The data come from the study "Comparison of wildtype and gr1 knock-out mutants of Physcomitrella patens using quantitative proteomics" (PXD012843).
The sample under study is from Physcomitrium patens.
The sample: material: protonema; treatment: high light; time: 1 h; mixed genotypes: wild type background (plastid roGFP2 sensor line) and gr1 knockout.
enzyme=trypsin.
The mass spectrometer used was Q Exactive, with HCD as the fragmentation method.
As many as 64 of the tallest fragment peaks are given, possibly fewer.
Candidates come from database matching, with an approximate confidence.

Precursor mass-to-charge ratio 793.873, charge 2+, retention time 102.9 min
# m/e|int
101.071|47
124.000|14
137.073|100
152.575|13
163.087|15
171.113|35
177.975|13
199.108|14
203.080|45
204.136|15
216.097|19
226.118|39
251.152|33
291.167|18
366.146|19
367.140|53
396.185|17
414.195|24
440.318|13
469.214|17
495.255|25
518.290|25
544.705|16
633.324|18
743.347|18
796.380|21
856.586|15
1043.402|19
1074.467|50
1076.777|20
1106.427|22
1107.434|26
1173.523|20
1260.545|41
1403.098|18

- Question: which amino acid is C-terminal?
  K, lysine.

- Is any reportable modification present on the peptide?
  No, none.

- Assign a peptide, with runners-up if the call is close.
  TPQSVYDYDLNSGK
Posterior probability: 99%

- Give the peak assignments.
  - imm Q, 101.071
- a2, 171.113
- b2, 199.108
- y2, 204.136
- y3, 291.167
- b4-H2O, 396.185
- b4, 414.195
- b5-H2O, 495.255
- y5, 518.290
- y6, 633.324
- y13++, 743.347
- y7, 796.380
- y9, 1074.467
- y10, 1173.523

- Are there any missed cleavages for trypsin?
  No missed cleavages.